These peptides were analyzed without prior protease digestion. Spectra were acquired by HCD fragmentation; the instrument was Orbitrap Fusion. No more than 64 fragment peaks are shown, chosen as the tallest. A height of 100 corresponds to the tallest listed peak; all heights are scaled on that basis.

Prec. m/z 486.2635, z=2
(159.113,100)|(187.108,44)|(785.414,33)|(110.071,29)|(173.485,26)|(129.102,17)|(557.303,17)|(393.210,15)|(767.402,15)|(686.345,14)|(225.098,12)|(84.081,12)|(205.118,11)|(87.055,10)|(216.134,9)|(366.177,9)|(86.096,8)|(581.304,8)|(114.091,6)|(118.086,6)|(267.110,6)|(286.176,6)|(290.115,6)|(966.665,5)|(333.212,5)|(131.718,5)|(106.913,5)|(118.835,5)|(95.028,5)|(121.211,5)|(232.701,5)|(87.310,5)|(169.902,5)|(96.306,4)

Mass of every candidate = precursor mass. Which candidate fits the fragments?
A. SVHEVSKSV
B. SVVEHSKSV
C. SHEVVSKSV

B; SVVEHSKSV.

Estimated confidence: 99%
Fragment assignments: {"immonium K-NH3": 84.08, "immonium H": 110.07, "y1": 118.09, "a2": 159.11, "b2": 187.11, "y2": 205.12, "SK internal": 216.13, "HS internal": 225.10, "EH internal": 267.11, "b3": 286.18, "y3": 333.21, "VEH internal": 366.18, "y7²⁺": 393.21, "y5": 557.30, "y6": 686.35, "b7": 767.40, "y7": 785.41}